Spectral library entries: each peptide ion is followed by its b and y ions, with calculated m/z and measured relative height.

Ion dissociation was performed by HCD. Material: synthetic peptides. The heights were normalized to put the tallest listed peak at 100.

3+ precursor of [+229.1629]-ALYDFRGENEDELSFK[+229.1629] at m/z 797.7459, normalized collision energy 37
692.382 | 100 b4; 850.428 | 89 y12++
610.376 | 42 y3; 770.367 | 41 b11++
301.207 | 33 b1; 376.276 | 33 y1
414.291 | 24 b2; 852.503 | 24 y5
523.344 | 23 y2; 723.460 | 20 y4
834.889 | 16 b12++; 577.355 | 12 b3
967.530 | 10 y6; 839.450 | 9 b5
498.279 | 7 b6++; 1046.015 | 7 y15++
591.311 | 6 b8++; 698.843 | 6 y10++
712.854 | 6 b10++; 934.947 | 6 b14++
1396.679 | 6 y10; 891.431 | 5 b13++
989.473 | 5 y14++; 1210.615 | 4 y8
648.333 | 3 b9++; 1096.572 | 3 y7
1539.728 | 3 b11; 776.894 | 2 y11++
907.942 | 2 y13++; 1008.481 | 2 b15++
1668.770 | 2 b12; 526.790 | 1 b7++
995.551 | 1 b6; 1181.615 | 1 b8

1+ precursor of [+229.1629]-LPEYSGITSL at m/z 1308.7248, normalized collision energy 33
343.254 | 100 b1; 569.350 | 33 b3
876.466 | 24 b6; 732.413 | 20 b4
989.551 | 19 b7; 819.445 | 14 b5
966.478 | 14 y9; 1090.598 | 8 b8
440.307 | 5 b2; 1177.630 | 4 b9
320.182 | 3 y3; 740.383 | 2 y7
577.319 | 1 y6

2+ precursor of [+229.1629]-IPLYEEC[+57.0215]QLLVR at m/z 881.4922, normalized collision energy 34
343.254 | 100 b1; 1419.730 | 41 y11
175.119 | 11 y1; 788.445 | 6 y6
1209.593 | 6 y9; 553.391 | 5 b3
710.369 | 5 y11++; 917.487 | 5 y7
845.497 | 4 b5; 974.540 | 4 b6
1046.530 | 4 y8; 716.454 | 3 b4
274.187 | 2 y2; 387.271 | 2 y3
440.307 | 2 b2; 500.355 | 2 y4
628.414 | 2 y5; 1262.629 | 2 b8
1322.677 | 2 y10; 1134.570 | 1 b7
1375.713 | 1 b9

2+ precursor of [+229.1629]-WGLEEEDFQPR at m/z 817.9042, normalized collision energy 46
547.299 | 100 y4; 272.172 | 79 y2
175.119 | 65 y1; 473.271 | 65 b2
715.398 | 53 b4; 586.355 | 45 b3
416.250 | 40 b1; 1088.510 | 28 b7
844.440 | 26 b5; 662.326 | 12 y5
400.230 | 10 y3; 973.483 | 9 b6
791.368 | 6 y6; 920.411 | 6 y7
1219.559 | 4 y10; 1049.453 | 3 y8

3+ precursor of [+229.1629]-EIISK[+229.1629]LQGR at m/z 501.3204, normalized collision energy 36
672.413 | 100 b4; 515.339 | 72 b5++
572.374 | 55 y8++; 571.881 | 45 b6++
515.832 | 39 y7++; 664.421 | 38 b8++
472.297 | 33 b2; 635.910 | 30 b7++
359.213 | 29 b1; 175.119 | 23 y1
585.381 | 18 b3; 917.573 | 14 y6
473.283 | 11 y4; 459.290 | 10 y6++
1030.657 | 7 y7; 232.140 | 6 y2
360.199 | 6 y3; 415.774 | 3 y5++
1143.741 | 3 y8

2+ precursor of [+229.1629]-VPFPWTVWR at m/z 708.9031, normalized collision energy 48
329.239 | 100 b1; 175.119 | 77 y1
573.360 | 36 b3; 361.198 | 20 y2
844.446 | 11 y6; 1088.568 | 11 y8
426.291 | 10 b2; 460.267 | 9 y3
561.314 | 9 y4; 747.394 | 5 y5
991.515 | 2 y7; 422.727 | 1 y6++
856.492 | 1 b5

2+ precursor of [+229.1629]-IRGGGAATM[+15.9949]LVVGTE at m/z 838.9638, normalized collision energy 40
530.792 | 100 b9++; 457.274 | 43 b8++
587.334 | 32 b10++; 148.060 | 12 y1
249.108 | 9 y2; 913.542 | 9 b8
1060.577 | 8 b9; 636.868 | 6 b11++
812.494 | 4 b7; 306.130 | 3 y3
406.751 | 3 b7++; 343.254 | 2 b1
741.457 | 2 b6; 1173.661 | 2 b10
405.198 | 1 y4; 686.403 | 1 b12++

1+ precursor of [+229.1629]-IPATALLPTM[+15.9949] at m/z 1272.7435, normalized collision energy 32
796.513 | 100 b6; 909.597 | 87 b7
343.254 | 54 b1; 683.429 | 47 b5
364.154 | 18 y3; 612.392 | 16 b4
511.344 | 9 b3; 477.238 | 7 y4
267.101 | 3 y2; 930.496 | 3 y9
166.053 | 2 y1; 440.307 | 2 b2
1107.698 | 2 b9

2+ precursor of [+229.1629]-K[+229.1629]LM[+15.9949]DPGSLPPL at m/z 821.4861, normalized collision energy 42
229.155 | 100 y2; 326.207 | 60 y3
587.428 | 13 b1; 602.344 | 6 b7++
700.512 | 5 b2; 558.828 | 4 b6++
962.575 | 3 b4; 1203.681 | 1 b7

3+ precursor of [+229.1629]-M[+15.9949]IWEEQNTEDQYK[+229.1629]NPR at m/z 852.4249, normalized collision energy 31
517.801 | 100 y6++; 1033.492 | 33 y14++
575.314 | 22 y7++; 811.410 | 22 y11++
1090.035 | 22 y15++; 272.172 | 11 y2
377.206 | 11 b1; 875.932 | 11 y12++
940.453 | 11 y13++

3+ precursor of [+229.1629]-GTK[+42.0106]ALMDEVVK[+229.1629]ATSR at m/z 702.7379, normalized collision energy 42
629.382 | 100 b4; 558.345 | 63 b3
559.840 | 55 y8++; 742.466 | 47 b5
175.119 | 43 y1; 988.534 | 32 b7
434.236 | 22 y4; 1117.576 | 21 b8
966.547 | 20 b14++; 873.507 | 19 b6
287.192 | 18 b1; 262.151 | 17 y2
388.239 | 17 b2; 890.562 | 17 y6
279.676 | 15 b3++; 495.319 | 15 y7++
1364.740 | 15 y10; 791.494 | 14 y5
1233.700 | 14 y9; 363.199 | 13 y3
315.195 | 12 b4++; 1216.645 | 12 b9
371.737 | 11 b5++; 872.508 | 10 b12++
836.989 | 8 b11++; 445.785 | 7 y6++
617.354 | 7 y9++; 396.250 | 5 y5++
682.874 | 5 y10++; 774.935 | 5 y12++

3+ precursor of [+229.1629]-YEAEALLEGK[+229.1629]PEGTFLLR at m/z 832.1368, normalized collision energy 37
932.520 | 100 y8; 793.393 | 72 b5
781.945 | 70 b10++; 175.119 | 67 y1
906.477 | 61 b6; 673.903 | 57 y10++
722.356 | 56 b4; 522.276 | 43 b2
706.425 | 40 y6; 393.234 | 29 b1
1148.604 | 27 b8; 1019.561 | 26 b7
1160.646 | 25 b17++; 1047.562 | 24 b15++
593.313 | 23 b3; 1346.799 | 21 y10
987.067 | 20 y16++; 1051.588 | 19 y17++
974.027 | 17 b14++; 794.967 | 16 y12++
887.027 | 16 y14++; 738.425 | 15 y11++
894.993 | 15 b12++; 1104.104 | 15 b16++
1475.842 | 14 y11; 851.509 | 10 y13++
1588.926 | 9 y12; 951.549 | 8 y15++
288.203 | 7 y2; 401.287 | 6 y3
548.355 | 6 y4; 923.504 | 6 b13++
1205.625 | 6 b9; 835.467 | 5 y7
1289.778 | 4 y9; 649.403 | 3 y5
1702.010 | 3 y13; 1773.047 | 3 y14
830.472 | 2 b11++; 1562.883 | 2 b10
466.764 | 1 y8++; 1902.090 | 1 y15
1947.047 | 1 b14

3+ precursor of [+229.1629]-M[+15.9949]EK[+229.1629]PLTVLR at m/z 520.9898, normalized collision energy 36
175.119 | 100 y1; 592.882 | 29 y8++
698.456 | 25 y6; 528.361 | 21 y7++
587.849 | 18 b6++; 637.383 | 14 b7++
432.257 | 11 b3++; 387.271 | 7 y3
488.319 | 7 y4; 537.325 | 7 b5++
693.925 | 7 b8++; 288.203 | 4 y2